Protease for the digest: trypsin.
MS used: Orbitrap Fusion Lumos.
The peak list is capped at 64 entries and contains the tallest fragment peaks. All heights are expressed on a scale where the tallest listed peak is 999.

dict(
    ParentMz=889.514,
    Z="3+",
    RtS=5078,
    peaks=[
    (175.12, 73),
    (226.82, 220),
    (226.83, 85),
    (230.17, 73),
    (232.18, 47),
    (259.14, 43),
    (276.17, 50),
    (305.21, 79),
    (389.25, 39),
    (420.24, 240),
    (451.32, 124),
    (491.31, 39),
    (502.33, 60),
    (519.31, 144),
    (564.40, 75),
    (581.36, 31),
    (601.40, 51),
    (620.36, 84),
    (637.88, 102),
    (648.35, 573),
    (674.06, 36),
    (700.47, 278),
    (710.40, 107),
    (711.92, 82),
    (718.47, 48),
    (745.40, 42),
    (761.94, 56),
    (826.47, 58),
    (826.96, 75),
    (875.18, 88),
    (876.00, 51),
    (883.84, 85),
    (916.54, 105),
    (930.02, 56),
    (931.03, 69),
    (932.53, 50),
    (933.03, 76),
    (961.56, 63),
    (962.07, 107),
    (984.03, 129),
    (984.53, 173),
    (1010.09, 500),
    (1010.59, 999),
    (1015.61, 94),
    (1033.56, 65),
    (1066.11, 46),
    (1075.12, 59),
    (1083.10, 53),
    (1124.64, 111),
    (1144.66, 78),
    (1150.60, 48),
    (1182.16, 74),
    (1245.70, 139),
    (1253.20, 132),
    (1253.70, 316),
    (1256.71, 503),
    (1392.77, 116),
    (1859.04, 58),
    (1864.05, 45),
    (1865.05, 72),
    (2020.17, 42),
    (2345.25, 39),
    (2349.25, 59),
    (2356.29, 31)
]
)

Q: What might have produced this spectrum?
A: [TMTpro]-DVEPPK[TMTpro]FTEVTDVVLITR
Probability: 99%

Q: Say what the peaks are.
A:
- y1, 175.12
- y2, 276.17
- y3, 389.25
- y4, 502.33
- y5, 601.40
- y6, 700.47
- y8, 916.54
- y9, 1015.61
- y10, 1144.66
- y11, 1245.70
- y12, 1392.77
- y14++, 961.56
- y15++, 1010.09
- b1, 420.24
- b2, 519.31
- b3, 648.35
- b4, 745.40
- b6++, 637.88
- b8++, 761.94
- b10++, 876.00
- b12++, 984.03
- b13++, 1033.56
- b14++, 1083.10
- y2-NH3, 259.14
- y16-NH3++, 1066.11
- a2, 491.31
- a3, 620.36
- precursor-NH3+++, 883.84
- whole tag, 305.21
- y14++ M+1, 962.07
- b12++ M+1, 984.53
- y15++ M+1, 1010.59

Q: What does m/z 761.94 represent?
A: m/z 761.94 = b8++; the first 8 residues (DVEPPKFT), charge 2+.

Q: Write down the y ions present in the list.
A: y1, y2, y3, y4, y5, y6, y8, y9, y10, y11, y12, y14 and y15.